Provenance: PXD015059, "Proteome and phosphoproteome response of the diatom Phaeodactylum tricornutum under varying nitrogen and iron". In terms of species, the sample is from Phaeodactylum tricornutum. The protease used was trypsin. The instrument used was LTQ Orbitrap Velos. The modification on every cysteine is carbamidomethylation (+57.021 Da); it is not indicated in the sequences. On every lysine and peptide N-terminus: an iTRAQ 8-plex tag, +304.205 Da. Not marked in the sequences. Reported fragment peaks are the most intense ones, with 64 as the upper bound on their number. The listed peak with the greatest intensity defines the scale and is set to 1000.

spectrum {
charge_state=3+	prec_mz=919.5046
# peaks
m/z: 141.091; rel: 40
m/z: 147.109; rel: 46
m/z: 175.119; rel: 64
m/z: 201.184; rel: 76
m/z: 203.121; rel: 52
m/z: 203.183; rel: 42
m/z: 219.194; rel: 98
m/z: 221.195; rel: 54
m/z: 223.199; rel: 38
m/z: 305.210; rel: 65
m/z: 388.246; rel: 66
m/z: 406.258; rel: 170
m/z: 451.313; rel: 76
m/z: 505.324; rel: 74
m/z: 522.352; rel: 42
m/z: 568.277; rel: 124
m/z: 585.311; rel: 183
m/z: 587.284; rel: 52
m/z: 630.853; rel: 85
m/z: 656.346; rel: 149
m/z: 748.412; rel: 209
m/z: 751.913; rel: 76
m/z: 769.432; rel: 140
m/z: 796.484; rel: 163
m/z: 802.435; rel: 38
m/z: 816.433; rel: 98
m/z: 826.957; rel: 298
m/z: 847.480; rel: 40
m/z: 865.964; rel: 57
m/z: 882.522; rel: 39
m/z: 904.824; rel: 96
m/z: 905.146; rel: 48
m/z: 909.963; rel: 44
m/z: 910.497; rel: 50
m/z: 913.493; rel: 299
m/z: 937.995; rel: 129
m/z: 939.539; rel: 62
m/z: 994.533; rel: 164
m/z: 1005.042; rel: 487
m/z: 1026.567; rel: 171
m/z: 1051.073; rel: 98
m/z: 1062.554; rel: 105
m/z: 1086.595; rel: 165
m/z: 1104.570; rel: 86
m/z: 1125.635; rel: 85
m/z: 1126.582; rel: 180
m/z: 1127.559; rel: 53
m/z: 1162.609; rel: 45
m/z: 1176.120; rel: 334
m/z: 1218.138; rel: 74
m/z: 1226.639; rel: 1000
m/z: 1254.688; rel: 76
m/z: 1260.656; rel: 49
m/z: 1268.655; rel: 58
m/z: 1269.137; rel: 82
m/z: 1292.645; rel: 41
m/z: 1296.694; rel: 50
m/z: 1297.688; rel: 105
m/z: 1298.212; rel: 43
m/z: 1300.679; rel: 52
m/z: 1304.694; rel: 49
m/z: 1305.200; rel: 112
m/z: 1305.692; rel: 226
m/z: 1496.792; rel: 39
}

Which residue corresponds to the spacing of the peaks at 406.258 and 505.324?
A difference of 99.066 is observed; it matches valine (V), residue mass 99.068.

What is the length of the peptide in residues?
Length: 22 residues.

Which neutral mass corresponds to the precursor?
With 1.00728 as the proton mass, (m/z − 1.00728) × 3 = 2755.492 Da.

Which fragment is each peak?
175.119 -> y1+ +R; 585.311 -> y5+; 656.346 -> y6+ +A; 769.432 -> y7+ +L; 882.522 -> y8+ +I; 939.539 -> y9+ +G; 1026.567 -> y10+ +S; 1125.635 -> y11+ +V; 1254.688 -> y12+ +E; 1496.792 -> y14+ +IE; 826.957 -> y15++ +R; 1005.042 -> y18++ +LQD; 1062.554 -> y19++ +D; 1126.582 -> y20++ +Q; 1176.120 -> y21++ +V; 406.258 -> b1+ +T; 505.324 -> b2+ +V; 748.412 -> b4+ +QD; 1104.570 -> b7+ +LQD; 630.853 -> b8++ +R; 751.913 -> b10++ +IE; 816.433 -> b11++ +E; 865.964 -> b12++ +V; 937.995 -> b14++ +SG; 994.533 -> b15++ +I; 1051.073 -> b16++ +L; 1086.595 -> b17++ +A; 568.277 -> y5-NH3+; 913.493 -> precursor-H2O+++; 305.210 -> whole tag

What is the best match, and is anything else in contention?
TVQDLQDRIEEVSGILAPQQGR - firm

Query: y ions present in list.
y1, y5, y6, y7, y8, y9, y10, y11, y12, y14, y15, y18, y19, y20 and y21.

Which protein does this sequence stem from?
Ubiquitin-like domain-containing protein (PTTT1_LOCUS14930, A0A8J9TIK0), residues 31 to 52.